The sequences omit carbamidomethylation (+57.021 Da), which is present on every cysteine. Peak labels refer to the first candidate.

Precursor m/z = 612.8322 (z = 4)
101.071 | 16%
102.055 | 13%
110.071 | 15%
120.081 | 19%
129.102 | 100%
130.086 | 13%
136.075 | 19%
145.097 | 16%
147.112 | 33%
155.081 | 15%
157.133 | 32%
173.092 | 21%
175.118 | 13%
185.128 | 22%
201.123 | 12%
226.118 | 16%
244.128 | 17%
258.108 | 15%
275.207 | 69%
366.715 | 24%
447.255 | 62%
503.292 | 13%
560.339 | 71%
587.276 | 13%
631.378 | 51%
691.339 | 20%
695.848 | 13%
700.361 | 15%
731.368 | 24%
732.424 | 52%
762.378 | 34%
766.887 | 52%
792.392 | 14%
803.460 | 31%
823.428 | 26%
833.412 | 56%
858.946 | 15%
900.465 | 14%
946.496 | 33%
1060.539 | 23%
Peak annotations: Imm-E (102.055) | y1-H2O+ (129.102) | y1-NH3+ (130.086) | Imm-Y (136.075) | internal AT-CO (145.097) | y1+ (147.112) | internal AT-H2O (155.081) | internal AL-CO (157.133) | internal AT (173.092) | internal AL (185.128) | internal KD (244.128) | internal DAA (258.108) | y2+ (275.207) | y7++ (366.715) | y4+ (447.255) | y5+ (560.339) | y6+ (631.378) | b5+ (691.339) | b12++ (695.848) | b13++ (731.368) | y7+ (732.424) | b6+ (762.378) | b14++ (766.887) | y8+ (803.460) | b15++ (823.428) | b7+ (833.412) | b16++ (858.946) | b17-H2O++ (900.465) | b8+ (946.496) | b9+ (1060.539)
Sequence: LREYEAALNSKDAALATALGDKK
Reliability: 99%
Formula: C106H178N30O36 | Precursor error: -0.9 ppm | Share of listed intensity explained: 87% | Precursor neutral mass: 2447.300 Da | Stretches of unproven order: L1-E5, S10-D12, G20-D21

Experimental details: Biological source: Homo sapiens. Proteins were digested with trypsin. How were the ions fragmented? By HCD.